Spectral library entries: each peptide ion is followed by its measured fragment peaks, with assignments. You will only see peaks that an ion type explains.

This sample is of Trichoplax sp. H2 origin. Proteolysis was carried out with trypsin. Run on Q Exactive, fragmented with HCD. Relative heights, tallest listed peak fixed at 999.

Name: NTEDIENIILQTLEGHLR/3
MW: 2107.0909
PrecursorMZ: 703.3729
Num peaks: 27
175.118 562 y1
188.103 559 a2
198.087 195 b2-H2O
199.071 170 b2-NH3
199.180 270 internal-II-CO
201.123 284 internal-DI-CO
215.139 121 internal-TL
216.098 705 b2
226.083 189 internal-EN-H2O
227.175 208 internal-II
228.135 182 internal-NI
229.117 190 internal-DI
231.098 132 internal-TE
243.133 262 internal-IE
244.093 186 internal-EN
245.075 124 internal-ED
288.204 157 y2
357.177 328 internal-IEN
482.284 522 y4
611.326 437 y5
724.410 292 y6
799.322 143 b7-NH3
825.452 739 y7
912.404 167 b8-NH3
953.511 923 y8
1066.599 999 y9
1179.686 759 y10
Confidence: almost certain, 99%

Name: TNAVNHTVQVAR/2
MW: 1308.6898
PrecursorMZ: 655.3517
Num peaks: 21
110.071 70 imm. H
175.119 224 y1
216.097 791 b2
246.157 79 y2
287.134 999 b3
345.225 121 y3
386.201 94 b4
396.727 75 y7-H2O++
405.730 107 y7++
462.755 122 y8++
473.281 100 y4
503.781 74 y9-NH3++
512.284 144 y9++
538.804 79 y10-H2O++
547.808 85 y10++
572.354 110 y5
646.840 263 precursor-NH3++
673.400 284 y6
810.458 469 y7
924.499 737 y8
1023.582 100 y9
Confidence: almost certain, 99%

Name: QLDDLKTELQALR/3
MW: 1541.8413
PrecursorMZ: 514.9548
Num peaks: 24
74.061 69 imm. T
84.045 266 imm. E-H2O
84.081 312 imm. K-NH3
86.097 999 imm. L/I
101.071 122 a1
102.055 93 imm. E
175.119 241 y1
214.155 94 a2
224.139 59 b2-H2O
225.122 76 b2-NH3
242.149 32 b2
271.177 30 y2-NH3
288.202 72 y2
359.239 200 y3
454.189 169 b4-H2O
455.178 85 b4-NH3
470.271 75 y4-NH3
487.299 267 y4
508.950 108 precursor-H2O+++
536.328 73 y9++
567.276 31 b5-H2O
600.382 168 y5
729.422 113 y6
830.470 269 y7
Confidence: almost certain, 99%